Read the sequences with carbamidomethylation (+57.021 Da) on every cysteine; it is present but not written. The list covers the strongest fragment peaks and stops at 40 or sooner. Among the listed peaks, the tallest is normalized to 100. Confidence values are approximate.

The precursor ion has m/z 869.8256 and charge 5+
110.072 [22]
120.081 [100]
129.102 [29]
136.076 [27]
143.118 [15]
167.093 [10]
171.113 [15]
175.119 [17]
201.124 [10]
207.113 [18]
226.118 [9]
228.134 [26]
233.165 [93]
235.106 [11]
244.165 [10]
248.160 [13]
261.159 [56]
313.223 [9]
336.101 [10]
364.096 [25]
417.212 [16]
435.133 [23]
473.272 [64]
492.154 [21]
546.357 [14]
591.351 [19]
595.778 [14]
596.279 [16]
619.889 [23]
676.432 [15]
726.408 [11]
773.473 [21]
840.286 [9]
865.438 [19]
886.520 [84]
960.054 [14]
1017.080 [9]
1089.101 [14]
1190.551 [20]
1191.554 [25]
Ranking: {"LFIGGLSFETTDDSLREHFEKWGTLTDCVVM(ox)RDPQTK": "possible, 60%"}
Observed mass: 4344.092 Da
Assigned peaks: 248.160 y2+ | 473.272 y4+ | 417.212 y10+++ | 261.159 b2+ | 129.102 y1-H2O+ | 228.134 y4-H2O++ | 233.165 a2+ | 143.118 IG-CO internal | 171.113 IG internal | 201.124 LS internal | 207.113 SF-CO internal | 226.118 PQ internal | 235.106 SF internal | 110.072 immonium H | 120.081 immonium F

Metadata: Organism: Homo sapiens. Cleavage enzyme: trypsin. Fragmentation by HCD.